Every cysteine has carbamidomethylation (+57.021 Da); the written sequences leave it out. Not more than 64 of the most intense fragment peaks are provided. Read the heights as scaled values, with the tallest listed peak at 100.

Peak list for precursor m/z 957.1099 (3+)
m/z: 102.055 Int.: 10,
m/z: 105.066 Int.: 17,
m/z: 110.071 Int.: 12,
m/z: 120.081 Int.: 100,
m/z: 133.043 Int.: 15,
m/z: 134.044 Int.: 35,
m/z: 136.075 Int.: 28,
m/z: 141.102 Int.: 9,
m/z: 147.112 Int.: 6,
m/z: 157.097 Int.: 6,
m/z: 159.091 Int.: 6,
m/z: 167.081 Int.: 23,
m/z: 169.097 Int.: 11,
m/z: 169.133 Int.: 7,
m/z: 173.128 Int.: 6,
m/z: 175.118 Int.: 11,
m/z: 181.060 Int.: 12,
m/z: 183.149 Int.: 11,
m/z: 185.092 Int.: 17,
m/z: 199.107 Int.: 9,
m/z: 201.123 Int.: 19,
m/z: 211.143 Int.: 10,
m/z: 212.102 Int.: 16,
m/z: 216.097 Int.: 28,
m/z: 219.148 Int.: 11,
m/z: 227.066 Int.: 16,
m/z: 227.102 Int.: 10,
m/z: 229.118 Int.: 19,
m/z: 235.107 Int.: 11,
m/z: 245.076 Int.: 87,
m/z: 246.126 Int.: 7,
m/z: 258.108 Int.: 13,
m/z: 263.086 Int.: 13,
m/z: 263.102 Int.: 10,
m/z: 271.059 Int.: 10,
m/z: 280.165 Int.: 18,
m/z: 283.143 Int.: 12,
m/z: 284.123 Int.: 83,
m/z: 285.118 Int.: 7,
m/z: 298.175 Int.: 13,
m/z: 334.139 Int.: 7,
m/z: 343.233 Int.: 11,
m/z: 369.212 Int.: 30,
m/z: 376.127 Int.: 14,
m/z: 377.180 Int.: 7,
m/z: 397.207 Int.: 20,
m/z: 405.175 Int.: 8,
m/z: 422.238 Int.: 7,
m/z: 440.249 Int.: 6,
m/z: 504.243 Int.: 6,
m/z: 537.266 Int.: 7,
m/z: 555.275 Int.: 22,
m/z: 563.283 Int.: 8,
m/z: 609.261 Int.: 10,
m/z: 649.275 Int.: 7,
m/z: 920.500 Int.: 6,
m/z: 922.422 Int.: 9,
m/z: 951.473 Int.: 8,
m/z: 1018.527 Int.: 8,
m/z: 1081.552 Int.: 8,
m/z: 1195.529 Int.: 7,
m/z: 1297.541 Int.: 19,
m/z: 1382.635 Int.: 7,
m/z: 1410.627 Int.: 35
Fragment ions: 134.044 y1 +D; 263.086 y2 +E; 216.097 b2 +SQ; 376.127 b3 +C; 1297.541 b11; 649.275 b11(2+); 1410.627 b12 +I; 245.076 y2-18; 1382.635 y25-18(2+); 258.108 int(AAD); 280.165 int(LPS-18); 284.123 int(PAD); 298.175 int(LPS); 334.139 int(ADF); 369.212 int(PSIA); 397.207 int(IPAD); 405.175 int(AADF); 440.249 int(PSIAA); 555.275 int(PSIAAD); 102.055 E immonium; 110.071 H immonium; 120.081 F immonium; 133.043 C(cam) immonium
Potential peptides:
1. SQCLAEIEHDNIPADLPSIAADFVED (prob. 0.60)

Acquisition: organism=Rattus norvegicus. Sample conditions: method: nanoLC-MS/MS, data-dependent acquisition, label-free. The peptides come from proteins digested with trypsin.